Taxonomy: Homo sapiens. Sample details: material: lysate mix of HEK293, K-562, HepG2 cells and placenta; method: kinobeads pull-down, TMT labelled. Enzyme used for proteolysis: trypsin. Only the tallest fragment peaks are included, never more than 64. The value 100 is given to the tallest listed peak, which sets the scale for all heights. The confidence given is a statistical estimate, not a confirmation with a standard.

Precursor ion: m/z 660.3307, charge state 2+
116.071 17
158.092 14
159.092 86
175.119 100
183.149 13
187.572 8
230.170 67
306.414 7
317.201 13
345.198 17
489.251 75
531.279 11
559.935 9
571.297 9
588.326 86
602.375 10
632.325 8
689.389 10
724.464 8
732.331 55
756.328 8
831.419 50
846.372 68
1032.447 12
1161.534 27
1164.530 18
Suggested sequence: (+229.16)-SGDQDNWLR [99%]
Mods: a TMT 6/10/11-plex tag on the N-terminus | Formula: C53[13C]4H87N16[15N]O19 | Precursor error: -0.0 ppm | Cleavages seen: 6 of 8 | Neutral mass: 1318.647 Da | Specificity: one end was not made by the enzyme | Residues whose order the peaks leave open: G2-D3, Q4-D5
Peaks accounted for: y(1)-NH3 158.092 | W immonium 159.092 | y(1) 175.119 | intact tag 230.170 | b(1) 317.201 | b(3) 489.251 | y(4)-NH3 571.297 | y(4) 588.326 | b(5) 732.331 | y(6) 831.419 | b(6) 846.372 | b(7) 1032.447